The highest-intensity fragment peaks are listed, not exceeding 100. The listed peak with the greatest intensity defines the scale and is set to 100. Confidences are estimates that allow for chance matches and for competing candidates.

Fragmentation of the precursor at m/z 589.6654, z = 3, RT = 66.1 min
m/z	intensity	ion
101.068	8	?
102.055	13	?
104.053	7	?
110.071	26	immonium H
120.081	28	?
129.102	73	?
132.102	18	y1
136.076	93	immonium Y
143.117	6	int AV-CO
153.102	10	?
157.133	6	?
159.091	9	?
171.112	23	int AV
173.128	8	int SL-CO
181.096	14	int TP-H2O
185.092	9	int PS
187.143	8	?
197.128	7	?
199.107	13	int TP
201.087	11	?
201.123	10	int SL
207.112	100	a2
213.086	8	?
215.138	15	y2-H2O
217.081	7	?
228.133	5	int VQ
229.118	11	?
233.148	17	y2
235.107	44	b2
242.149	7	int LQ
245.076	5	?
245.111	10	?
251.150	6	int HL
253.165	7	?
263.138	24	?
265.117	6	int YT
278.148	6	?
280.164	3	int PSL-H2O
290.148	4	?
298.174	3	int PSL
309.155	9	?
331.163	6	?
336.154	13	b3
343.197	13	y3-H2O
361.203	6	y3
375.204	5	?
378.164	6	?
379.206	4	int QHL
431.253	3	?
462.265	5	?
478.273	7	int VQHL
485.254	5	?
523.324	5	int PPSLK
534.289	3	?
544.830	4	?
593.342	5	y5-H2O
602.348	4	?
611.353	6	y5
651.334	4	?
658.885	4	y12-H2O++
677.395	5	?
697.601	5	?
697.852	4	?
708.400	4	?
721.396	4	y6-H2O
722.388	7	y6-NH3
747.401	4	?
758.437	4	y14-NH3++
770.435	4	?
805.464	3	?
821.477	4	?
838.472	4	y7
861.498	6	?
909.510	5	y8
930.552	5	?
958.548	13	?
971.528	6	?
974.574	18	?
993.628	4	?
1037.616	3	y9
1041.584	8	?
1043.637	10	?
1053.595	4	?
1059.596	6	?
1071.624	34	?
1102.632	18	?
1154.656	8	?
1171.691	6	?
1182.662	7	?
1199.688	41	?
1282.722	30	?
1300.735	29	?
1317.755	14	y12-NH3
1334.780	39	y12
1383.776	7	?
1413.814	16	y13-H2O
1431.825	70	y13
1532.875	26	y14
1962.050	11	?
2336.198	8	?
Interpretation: AYTPPSLKAVQHLQTI - 99%
Mods: none | Chemical formula: C81H131N21O23 | Calculated monoisotopic mass: 1765.9727 Da | Explained intensity: 52% | Backbone bonds with an ion: 10 of 15 | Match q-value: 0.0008 | Source protein: Protein phosphatase 1 regulatory subunit 1B (Ppp1r1b, Q60829) | Position in protein: 73-88 | Precursor neutral mass: 1765.974 Da | Residues the ladder does not order: A1-Y2, P5-L7, V10-Q11, H12-L13

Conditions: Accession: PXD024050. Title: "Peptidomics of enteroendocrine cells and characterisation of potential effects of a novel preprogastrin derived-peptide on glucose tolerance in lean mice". Source organism: Mus musculus. These are peptides measured without any protease digest. Data acquired on Q Exactive.